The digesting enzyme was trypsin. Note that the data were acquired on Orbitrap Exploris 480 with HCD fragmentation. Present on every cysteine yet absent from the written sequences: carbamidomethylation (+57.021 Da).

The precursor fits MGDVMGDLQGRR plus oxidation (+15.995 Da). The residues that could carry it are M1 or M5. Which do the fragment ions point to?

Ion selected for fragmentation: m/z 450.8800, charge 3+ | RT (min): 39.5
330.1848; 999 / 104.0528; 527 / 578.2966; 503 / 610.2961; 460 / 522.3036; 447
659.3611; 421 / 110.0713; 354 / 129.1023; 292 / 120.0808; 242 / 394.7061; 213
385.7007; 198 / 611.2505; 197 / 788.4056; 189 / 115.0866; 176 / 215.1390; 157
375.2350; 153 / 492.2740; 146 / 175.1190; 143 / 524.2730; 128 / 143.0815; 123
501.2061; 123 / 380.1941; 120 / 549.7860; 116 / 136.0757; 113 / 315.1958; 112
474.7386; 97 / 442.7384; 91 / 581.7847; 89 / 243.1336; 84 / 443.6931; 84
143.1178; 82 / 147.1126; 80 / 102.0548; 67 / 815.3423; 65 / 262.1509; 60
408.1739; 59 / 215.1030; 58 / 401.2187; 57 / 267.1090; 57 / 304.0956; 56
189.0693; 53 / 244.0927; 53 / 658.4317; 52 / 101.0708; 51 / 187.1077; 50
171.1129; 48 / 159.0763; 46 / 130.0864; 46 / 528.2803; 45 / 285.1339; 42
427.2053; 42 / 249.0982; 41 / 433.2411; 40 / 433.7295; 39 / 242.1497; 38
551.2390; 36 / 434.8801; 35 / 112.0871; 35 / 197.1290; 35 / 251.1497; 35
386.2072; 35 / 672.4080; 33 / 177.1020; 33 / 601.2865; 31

Modified at M5: MGDVM[Oxidation]GDLQGRR. Looking at y_8^2+ at 474.7386, y_9^2+ at 524.2730 and y_11^2+ at 610.2961, the match is with M5, not with M1.

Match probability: 0.99
Peak identities: 101.0708 [imm Q], 104.0528 [imm M], 112.0871 [imm R-17], 175.1190 [y_1], 189.0693 [b_2], 304.0956 [b_3], 315.1958 [y_5^2+], 401.2187 [y_7^2+], 442.7384 [y_8-64^2+], 474.7386 [y_8^2+], 492.2740 [y_9-64^2+], 524.2730 [y_9^2+], 549.7860 [y_10-64^2+], 578.2966 [y_11-64^2+], 581.7847 [y_10^2+], 601.2865 [y_11-18^2+], 610.2961 [y_11^2+]
Looks chimeric with: IEHFISR (2+), giving 243.1336 [b_2], 262.1509 [y_2], 375.2350 [y_3], 380.1941 [b_3], 522.3036 [y_4], 659.3611 [y_5], 788.4056 [y_6]